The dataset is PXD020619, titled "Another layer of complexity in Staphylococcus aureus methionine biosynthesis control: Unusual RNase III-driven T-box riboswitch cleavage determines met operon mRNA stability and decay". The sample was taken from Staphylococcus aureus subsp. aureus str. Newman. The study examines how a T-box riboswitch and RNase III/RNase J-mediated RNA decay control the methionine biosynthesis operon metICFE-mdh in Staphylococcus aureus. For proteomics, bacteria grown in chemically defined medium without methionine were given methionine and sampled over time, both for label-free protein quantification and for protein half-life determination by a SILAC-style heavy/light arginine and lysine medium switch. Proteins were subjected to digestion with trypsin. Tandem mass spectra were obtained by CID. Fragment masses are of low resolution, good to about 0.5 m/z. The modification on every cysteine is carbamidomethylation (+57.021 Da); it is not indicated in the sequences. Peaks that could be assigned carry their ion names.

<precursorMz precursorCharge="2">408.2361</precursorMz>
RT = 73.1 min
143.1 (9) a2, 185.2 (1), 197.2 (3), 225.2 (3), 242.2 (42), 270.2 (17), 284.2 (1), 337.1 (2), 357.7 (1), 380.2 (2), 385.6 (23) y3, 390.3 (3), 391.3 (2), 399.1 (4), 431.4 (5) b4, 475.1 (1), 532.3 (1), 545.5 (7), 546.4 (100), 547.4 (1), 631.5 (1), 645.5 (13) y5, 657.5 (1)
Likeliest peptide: LGLFEAR(+10) (confident)
PTMs: a heavy SILAC label on R7
Theoretical neutral mass: 814.4577 Da
Cleavages seen: 2 of 6
Source protein: Uncharacterized protein (QU38_02415, A0AA40MKJ4)
Location: 60-66
Protein's organism: Staphylococcus aureus
Observed mass: 814.458 Da
Order not shown by the fragments: L1-G2, L3-F4, E5-R7